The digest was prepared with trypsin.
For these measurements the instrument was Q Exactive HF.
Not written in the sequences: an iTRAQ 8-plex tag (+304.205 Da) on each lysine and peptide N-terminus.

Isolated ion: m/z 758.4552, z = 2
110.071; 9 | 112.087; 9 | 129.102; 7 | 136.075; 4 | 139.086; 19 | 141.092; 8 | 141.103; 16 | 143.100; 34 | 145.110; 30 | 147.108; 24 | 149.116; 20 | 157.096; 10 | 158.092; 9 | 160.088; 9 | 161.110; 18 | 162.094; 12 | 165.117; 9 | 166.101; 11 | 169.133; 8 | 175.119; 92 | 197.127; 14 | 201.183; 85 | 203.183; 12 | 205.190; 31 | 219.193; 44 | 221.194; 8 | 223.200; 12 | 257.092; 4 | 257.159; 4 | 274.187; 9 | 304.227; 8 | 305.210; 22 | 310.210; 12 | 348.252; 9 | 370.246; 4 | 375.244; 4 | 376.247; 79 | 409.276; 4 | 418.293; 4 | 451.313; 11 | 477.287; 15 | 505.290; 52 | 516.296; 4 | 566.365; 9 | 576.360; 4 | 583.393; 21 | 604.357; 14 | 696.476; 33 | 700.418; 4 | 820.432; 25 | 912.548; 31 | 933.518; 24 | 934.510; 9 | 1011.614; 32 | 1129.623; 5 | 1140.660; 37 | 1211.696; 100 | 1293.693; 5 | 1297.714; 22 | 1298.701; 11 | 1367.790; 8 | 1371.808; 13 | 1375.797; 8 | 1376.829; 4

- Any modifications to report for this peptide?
  No modification to report.

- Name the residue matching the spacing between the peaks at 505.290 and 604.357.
  It works out to 99.067, which fits valine (V) (residue mass 99.068).

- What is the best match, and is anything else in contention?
  AEVSELPVIVR
Probability: 0.99
Other contenders: none close

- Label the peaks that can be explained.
  y1 at 175.119, y2 at 274.187, y5 at 583.393, y6 at 696.476, y8 at 912.548, y9 at 1011.614, y10 at 1140.660, b1 at 376.247, b2 at 505.290, b3 at 604.357, b5 at 820.432, b6 at 933.518, y1-NH3 at 158.092, y2-NH3 at 257.159, y3-NH3 at 370.246, y5-NH3 at 566.365, a1 at 348.252, a3 at 576.360, internal PV-CO at 169.133, internal PV at 197.127, internal LPV at 310.210, internal PVIV at 409.276, imm R-NH3 at 112.087, intact tag at 305.210

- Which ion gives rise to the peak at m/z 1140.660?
  The peak at m/z 1140.660 comes from y10, that is, the last 10 residues (EVSELPVIVR), charge 1+.

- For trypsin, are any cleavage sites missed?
  No missed sites.